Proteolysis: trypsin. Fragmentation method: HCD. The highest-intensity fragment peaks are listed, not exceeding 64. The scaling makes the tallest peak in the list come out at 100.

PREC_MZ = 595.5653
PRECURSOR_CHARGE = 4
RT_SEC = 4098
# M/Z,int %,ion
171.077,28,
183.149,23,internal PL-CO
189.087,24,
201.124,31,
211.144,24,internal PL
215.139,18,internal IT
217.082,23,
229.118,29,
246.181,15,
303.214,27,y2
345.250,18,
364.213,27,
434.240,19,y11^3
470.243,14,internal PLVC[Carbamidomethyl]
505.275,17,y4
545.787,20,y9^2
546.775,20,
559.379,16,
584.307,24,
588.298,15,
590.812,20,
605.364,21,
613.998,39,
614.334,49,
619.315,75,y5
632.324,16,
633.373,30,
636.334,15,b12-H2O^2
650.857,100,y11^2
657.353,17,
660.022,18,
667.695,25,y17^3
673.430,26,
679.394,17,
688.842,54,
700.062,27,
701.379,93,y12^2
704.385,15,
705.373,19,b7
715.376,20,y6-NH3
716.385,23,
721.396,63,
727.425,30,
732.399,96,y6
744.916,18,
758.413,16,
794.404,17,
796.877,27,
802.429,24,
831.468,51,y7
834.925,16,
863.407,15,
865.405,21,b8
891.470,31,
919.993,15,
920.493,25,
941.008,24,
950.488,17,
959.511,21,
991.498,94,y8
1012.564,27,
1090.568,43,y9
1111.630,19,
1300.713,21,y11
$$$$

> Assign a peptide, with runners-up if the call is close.
GGYTGRLC[Carbamidomethyl]ITPLVC[Carbamidomethyl]VLNSDRK
Confidence: 0.99
Alternatives: -

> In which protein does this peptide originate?
Schlafen family member 5 (SLFN5, Q08AF3), residues 482 to 502.

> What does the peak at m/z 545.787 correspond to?
What appears at m/z 545.787 is y9^2, namely the last 9 residues (VCVLNSDRK), charge 2+.